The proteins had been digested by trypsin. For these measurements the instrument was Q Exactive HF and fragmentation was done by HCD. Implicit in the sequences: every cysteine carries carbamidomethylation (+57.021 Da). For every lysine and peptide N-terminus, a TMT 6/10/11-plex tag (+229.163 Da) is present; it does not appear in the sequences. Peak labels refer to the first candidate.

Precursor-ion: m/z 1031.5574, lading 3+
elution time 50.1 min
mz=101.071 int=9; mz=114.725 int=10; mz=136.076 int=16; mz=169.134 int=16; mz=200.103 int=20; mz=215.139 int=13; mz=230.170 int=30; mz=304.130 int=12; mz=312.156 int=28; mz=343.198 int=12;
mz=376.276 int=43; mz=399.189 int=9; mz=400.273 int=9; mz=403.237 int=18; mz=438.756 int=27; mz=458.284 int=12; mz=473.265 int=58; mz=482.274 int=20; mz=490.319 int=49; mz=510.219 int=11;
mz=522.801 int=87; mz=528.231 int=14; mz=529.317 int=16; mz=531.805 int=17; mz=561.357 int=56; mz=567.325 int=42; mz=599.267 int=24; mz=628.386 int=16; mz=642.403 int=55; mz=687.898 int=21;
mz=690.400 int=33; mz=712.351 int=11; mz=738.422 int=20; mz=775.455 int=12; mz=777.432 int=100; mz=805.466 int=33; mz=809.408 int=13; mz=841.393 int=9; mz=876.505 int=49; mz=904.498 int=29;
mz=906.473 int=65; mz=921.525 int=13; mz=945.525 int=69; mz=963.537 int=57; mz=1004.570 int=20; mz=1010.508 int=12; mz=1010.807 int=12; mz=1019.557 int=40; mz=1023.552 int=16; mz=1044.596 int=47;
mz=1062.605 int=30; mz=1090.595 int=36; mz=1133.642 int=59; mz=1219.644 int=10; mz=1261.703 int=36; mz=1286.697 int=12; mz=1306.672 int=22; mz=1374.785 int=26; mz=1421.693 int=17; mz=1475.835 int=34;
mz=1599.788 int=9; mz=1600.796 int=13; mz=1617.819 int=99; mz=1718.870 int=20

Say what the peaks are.
  101.071 imm Q
  136.076 imm Y
  200.103 internal AQ
  215.139 internal LT
  230.170 intact tag
  312.156 internal PVD
  343.198 internal QLT
  376.276 y1
  399.189 internal PVDS
  400.273 b2
  490.319 y2
  528.231 internal PVDSE
  529.317 b3
  561.357 y3
  599.267 internal PVDSEA
  642.403 b4
  690.400 y4
  777.432 y5
  805.466 b5
  809.408 y13^2
  876.505 b6
  906.473 y6
  945.525 b7-H2O
  963.537 b7
  1019.557 y7
  1044.596 b8-H2O
  1062.605 b8
  1090.595 y8
  1133.642 b9
  1219.644 y9
  1261.703 b10
  1306.672 y10
  1374.785 b11
  1421.693 y11
  1475.835 b12
  1600.796 y13-NH3
  1617.819 y13
  1718.870 y14

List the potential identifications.
AVEIYASVAQLTPVDSEALESEANK
Estimated probability: 99%

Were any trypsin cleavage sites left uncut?
Zero.

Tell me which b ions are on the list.
b2, b3, b4, b5, b6, b7, b8, b9, b10, b11 and b12.

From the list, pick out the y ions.
y1, y2, y3, y4, y5, y6, y7, y8, y9, y10, y11, y13 and y14.